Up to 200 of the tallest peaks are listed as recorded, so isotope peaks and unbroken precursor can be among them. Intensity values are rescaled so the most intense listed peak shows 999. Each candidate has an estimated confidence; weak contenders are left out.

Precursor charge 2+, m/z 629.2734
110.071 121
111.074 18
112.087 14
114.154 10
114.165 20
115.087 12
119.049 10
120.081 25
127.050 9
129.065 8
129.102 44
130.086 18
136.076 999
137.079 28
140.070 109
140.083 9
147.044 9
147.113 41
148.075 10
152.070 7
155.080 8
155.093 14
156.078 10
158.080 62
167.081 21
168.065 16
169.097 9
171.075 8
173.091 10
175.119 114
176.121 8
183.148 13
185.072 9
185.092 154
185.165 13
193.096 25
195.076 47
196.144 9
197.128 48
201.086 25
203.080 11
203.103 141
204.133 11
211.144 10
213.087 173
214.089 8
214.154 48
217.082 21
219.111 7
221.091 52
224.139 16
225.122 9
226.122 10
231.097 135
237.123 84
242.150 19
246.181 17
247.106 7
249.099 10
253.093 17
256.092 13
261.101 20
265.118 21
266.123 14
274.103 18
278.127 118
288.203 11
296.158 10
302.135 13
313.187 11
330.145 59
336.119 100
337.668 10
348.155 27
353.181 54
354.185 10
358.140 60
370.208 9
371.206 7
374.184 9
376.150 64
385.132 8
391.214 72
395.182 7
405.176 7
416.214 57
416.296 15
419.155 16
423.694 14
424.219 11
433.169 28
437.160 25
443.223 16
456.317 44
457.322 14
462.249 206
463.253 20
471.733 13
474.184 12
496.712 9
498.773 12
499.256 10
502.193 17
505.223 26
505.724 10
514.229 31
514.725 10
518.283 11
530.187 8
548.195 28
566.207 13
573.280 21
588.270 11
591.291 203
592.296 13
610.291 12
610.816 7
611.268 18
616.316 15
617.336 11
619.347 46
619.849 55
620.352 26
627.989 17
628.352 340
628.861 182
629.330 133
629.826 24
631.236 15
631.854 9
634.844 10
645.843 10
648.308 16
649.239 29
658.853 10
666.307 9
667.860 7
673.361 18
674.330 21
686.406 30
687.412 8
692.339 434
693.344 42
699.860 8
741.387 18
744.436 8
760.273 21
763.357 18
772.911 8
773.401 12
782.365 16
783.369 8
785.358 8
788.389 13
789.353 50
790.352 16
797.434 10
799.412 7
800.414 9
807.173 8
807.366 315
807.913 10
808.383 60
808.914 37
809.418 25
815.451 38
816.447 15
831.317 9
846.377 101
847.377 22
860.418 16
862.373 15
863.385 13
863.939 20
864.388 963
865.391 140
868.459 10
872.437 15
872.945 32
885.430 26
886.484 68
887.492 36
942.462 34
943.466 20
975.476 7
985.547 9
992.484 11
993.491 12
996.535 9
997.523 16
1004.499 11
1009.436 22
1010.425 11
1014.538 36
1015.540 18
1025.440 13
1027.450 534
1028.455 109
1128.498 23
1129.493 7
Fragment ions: 175.119: y_1 +R, 278.127: y_2 +C, 391.214: y_3 +I, 462.249: y_4 +A, 591.291: y_5 +E, 692.339: y_6 +T, 807.366: y_7 +D, 864.388: y_8 +G, 1027.450: y_9 +Y, 514.229: y_9^2, 1128.498: y_10 +T, 231.097: b_2 +ET, 566.207: b_5 +YGD, 261.101: y_2-NH3, 374.184: y_3-NH3, 573.280: y_5-H2O, 674.330: y_6-H2O, 337.668: y_6-H2O^2, 789.353: y_7-H2O, 395.182: y_7-H2O^2, 846.377: y_8-H2O, 423.694: y_8-H2O^2, 1009.436: y_9-H2O, 1010.425: y_9-NH3, 505.223: y_9-H2O^2, 213.087: b_2-H2O, 376.150: b_3-H2O, 433.169: b_4-H2O, 548.195: b_5-H2O, 203.103: a_2, 173.091: internal EA-CO, 193.096: internal YG-CO, 201.086: internal EA, 217.082: internal DT, 221.091: internal YG, 237.123: internal TY-CO, 247.106: internal TY-H2O, 256.092: internal GDT-H2O, 265.118: internal TY, 274.103: internal GDT, 302.135: internal TEA, 336.119: internal YGD, 112.087: R-NH3 immonium, 136.076: Y immonium, 137.079: Y immonium isotope, 176.121: y_1 isotope, 214.089: b_2-H2O isotope, 463.253: y_4 isotope, 505.724: y_9-H2O^2 isotope, 592.296: y_5 isotope, 693.344: y_6 isotope, 790.352: y_7-H2O isotope, 847.377: y_8-H2O isotope, 865.391: y_8 isotope, 1028.455: y_9 isotope, 1129.493: y_10 isotope
Best match: ETYGDTEAICR, probability 99%
Chemical formula: C51H80N14O21S | Monoisotopic mass: 1256.5343 Da | Precursor mass error: -1.6 ppm | Share of listed intensity explained: 62% | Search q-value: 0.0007 | Neutral mass: 1256.532 Da

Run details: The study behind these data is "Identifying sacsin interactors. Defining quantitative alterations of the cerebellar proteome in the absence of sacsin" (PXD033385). The study covers Homo sapiens and Mus musculus. Proteolytic enzyme: trypsin. Frag. method: HCD.